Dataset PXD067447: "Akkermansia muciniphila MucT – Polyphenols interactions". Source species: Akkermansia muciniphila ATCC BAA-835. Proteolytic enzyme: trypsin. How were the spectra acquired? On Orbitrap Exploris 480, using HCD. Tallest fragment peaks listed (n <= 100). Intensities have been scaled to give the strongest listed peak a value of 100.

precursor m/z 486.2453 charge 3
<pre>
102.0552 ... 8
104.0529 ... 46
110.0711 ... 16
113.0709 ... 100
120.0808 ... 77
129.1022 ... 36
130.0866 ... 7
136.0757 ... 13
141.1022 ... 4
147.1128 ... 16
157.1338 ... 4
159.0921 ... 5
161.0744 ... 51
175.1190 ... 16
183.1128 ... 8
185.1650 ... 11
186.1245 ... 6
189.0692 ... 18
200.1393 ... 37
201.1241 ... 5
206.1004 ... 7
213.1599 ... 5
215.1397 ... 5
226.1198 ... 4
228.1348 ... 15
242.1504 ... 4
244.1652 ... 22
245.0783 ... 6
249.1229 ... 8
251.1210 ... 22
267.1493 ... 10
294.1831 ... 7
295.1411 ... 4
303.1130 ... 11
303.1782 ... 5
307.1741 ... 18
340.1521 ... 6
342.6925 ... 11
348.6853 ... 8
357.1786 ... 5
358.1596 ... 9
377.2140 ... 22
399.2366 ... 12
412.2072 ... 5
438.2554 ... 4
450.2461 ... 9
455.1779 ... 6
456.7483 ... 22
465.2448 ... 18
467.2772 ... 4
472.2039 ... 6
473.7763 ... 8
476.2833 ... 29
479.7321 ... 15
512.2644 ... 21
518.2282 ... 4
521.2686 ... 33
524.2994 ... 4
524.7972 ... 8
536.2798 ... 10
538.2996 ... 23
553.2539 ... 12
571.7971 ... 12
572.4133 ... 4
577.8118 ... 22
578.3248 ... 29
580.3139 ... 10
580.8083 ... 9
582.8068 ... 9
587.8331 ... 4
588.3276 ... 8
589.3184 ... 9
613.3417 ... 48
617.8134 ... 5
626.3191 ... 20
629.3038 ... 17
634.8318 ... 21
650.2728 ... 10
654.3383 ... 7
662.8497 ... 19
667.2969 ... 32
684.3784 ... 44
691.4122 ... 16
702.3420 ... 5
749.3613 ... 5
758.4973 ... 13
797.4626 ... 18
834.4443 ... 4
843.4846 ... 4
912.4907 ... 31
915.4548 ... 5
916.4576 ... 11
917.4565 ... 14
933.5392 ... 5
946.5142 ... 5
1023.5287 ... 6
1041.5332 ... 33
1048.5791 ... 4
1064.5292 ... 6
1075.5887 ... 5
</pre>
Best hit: GMNLEDLAHVTTR
Chance of being right: 0.99
Next best: -
Modified residues: none; Chemical formula: C60H101N19O21S; Matched intensity: 41%; Bonds covered: 10 of 12; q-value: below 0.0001; Protein's organism: Akkermansia muciniphila
Peaks accounted for:
immonium E: 102.0552
immonium M: 104.0529
immonium H: 110.0711
a2: 161.0744
y1: 175.1190
b2: 189.0692
b3: 303.1130
y5 2+: 307.1741
internal-LED-H2O: 340.1521
y6 2+: 342.6925
internal-NLE: 357.1786
internal-LED: 358.1596
y3: 377.2140
y7 2+: 399.2366
y8 2+: 456.7483
internal-NLED: 472.2039
y4: 476.2833
y9-H2O 2+: 512.2644
y9 2+: 521.2686
y10 2+: 577.8118
y5: 613.3417
y11-NH3 2+: 626.3191
y11 2+: 634.8318
y6: 684.3784
y7: 797.4626
y8: 912.4907
y9-H2O: 1023.5287
y9: 1041.5332